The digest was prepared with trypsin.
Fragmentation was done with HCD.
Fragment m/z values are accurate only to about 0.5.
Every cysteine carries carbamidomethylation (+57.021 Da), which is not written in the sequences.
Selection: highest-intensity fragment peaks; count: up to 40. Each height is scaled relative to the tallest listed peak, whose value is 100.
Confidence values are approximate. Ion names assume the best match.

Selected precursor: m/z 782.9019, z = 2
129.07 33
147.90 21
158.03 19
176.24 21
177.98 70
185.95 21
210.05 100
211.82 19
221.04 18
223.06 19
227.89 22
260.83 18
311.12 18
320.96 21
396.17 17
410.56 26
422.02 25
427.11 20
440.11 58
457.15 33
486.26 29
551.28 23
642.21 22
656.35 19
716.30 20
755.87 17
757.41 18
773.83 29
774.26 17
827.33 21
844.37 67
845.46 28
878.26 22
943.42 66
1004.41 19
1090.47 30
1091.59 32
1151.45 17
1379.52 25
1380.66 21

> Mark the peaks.
* 486.26 = y4
* 642.21 = y5 +R
* 757.41 = y6 +D
* 844.37 = y7 +S
* 943.42 = y8 +V
* 1090.47 = y9 +F
* 1379.52 = y12 +STT
* 185.95 = b2 +QG
* 129.07 = y1-H2O
* 827.33 = y7-NH3
* 457.15 = b5-H2O
* 158.03 = a2
* 773.83 = prec-H2O++
* 845.46 = y7 isotope
* 1380.66 = y12 isotope

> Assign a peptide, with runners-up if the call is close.
- QGSTTFVSDRPLEK - confident, 99%

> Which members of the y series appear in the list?
y4, y5, y6, y7, y8, y9 and y12.

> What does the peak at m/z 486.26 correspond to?
The peak at m/z 486.26 comes from y4, that is, the last 4 residues (PLEK), charge 1+.